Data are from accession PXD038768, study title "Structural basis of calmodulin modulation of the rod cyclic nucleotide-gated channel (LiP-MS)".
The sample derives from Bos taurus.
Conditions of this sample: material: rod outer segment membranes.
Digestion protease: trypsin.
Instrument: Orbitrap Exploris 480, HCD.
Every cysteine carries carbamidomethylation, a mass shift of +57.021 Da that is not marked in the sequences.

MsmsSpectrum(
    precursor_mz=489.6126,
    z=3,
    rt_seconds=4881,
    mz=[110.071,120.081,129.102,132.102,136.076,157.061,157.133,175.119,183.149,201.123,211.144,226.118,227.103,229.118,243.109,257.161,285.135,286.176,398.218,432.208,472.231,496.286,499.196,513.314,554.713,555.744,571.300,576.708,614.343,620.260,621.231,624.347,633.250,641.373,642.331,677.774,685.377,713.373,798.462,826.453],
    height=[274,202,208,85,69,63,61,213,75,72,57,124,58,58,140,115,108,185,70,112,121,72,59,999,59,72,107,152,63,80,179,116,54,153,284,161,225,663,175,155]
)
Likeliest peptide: RWEVAALQPQLR
Estimated confidence: high
Precursor error: +0.4 ppm
Matched intensity: 59%
Cleavages seen: 7 of 11
Order not fixed by the main ion series: R1-E3, P9-L11
What each peak is:
175.119 → y1
201.123 → EV-CO internal
226.118 → QP internal
229.118 → EV internal
257.161 → y4++
472.231 → b3
496.286 → y4-NH3
513.314 → y4
571.300 → b4
614.343 → a5
624.347 → y5-NH3
641.373 → y5
642.331 → b5
685.377 → a6
713.373 → b6
798.462 → a7
826.453 → b7